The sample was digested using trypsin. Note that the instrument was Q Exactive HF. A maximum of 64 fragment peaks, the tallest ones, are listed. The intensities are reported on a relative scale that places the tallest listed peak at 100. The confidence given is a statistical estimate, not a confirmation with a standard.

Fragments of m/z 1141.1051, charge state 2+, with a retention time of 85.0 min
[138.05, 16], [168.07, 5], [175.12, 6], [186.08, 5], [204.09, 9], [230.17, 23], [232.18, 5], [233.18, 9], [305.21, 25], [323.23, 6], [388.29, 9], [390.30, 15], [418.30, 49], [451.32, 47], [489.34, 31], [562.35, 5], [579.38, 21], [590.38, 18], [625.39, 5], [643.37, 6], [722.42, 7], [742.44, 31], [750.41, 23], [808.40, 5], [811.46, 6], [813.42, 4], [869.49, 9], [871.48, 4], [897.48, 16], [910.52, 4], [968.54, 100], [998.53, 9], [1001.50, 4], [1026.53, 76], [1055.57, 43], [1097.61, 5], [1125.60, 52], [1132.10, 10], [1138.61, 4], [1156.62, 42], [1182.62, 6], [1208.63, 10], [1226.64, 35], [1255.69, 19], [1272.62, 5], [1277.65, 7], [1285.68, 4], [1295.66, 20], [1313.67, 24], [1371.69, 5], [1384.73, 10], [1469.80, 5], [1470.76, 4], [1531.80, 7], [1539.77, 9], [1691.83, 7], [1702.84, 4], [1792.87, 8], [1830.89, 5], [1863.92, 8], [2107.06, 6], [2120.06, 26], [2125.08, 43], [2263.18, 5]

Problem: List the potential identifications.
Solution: [TMTpro]-LATC[Carbamidomethyl]FEVTSPEYQK[TMTpro]
Reliability: almost certain, 99%

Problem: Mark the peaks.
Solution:
intact tag 305.21
a1 390.30
b1 418.30
y1 451.32
b2 489.34
y2-NH3 562.35
y2 579.38
b3 590.38
a4 722.42
y3 742.44
b4 750.41
a5 869.49
y4 871.48
b5 897.48
y5 968.54
a6 998.53
b6 1026.53
y6 1055.57
b7 1125.60
parent-H2O^2+ 1132.10
y7-H2O 1138.61
y7 1156.62
b8-H2O 1208.63
b8 1226.64
y8 1255.69
a9 1285.68
b9-H2O 1295.66
b9 1313.67
y9 1384.73
y10 1531.80
b11 1539.77
y11 1691.83
b12 1702.84
y12 1792.87
b13 1830.89
y13 1863.92